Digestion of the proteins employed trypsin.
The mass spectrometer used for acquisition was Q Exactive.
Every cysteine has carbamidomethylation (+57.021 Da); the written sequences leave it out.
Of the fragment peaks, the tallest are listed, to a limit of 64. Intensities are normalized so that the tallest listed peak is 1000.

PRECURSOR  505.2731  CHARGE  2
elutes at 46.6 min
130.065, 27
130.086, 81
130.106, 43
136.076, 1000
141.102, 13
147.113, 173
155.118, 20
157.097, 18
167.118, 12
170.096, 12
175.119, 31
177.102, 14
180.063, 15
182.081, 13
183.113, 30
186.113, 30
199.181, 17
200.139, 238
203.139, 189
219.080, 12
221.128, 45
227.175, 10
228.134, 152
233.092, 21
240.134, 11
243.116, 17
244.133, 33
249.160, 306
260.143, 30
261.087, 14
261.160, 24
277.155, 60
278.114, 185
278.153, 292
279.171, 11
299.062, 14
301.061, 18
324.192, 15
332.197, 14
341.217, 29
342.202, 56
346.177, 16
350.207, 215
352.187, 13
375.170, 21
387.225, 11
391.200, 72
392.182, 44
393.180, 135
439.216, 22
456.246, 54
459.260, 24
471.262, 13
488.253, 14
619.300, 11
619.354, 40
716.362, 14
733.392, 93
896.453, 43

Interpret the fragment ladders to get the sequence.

The precursor sits at m/z 505.2731 with charge 2+, so the neutral mass is 1008.532 Da.

y series read C-terminus first; origin at water plus a proton (19.018):
y1 147.113: +128.095 = K
y2 278.153: +131.040 = M
y3 393.180: +115.027 = D
y5 619.354: +226.174 = possibly L/I + L/I
y6 733.392: +114.038 = N
y7 896.453: +163.061 = Y
Subtract the last y ion from the whole peptide (MH+): 113.09 = L/I

b series (read from the N-terminus; start 1.007, a proton):
b2 277.155: +276.148 = a mass that would fit L/I + Y
b3 391.200: +114.045 = N

That gives LYN[226.174]DMK; these steps do not settle the rest. L is written for L/I.

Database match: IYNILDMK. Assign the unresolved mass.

IL weighs 226.168, for the gap of 226.174.
Total: 1008.531 Da calculated, 1008.532 Da from the precursor.

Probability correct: 99%
Ion assignments: 130.086 = y1-NH3 | 136.076 = imm(Y) | 147.113 = y1 | 199.181 = internal IL-CO | 200.139 = internal NI-CO | 227.175 = internal IL | 228.134 = internal NI | 249.160 = a2 | 260.143 = y2-H2O | 277.155 = b2 | 278.114 = internal YN | 278.153 = y2 | 341.217 = internal NIL | 342.202 = internal ILD | 375.170 = y3-H2O | 391.200 = b3 | 393.180 = y3 | 456.246 = internal NILD | 488.253 = y4-H2O | 619.354 = y5 | 716.362 = y6-NH3 | 733.392 = y6 | 896.453 = y7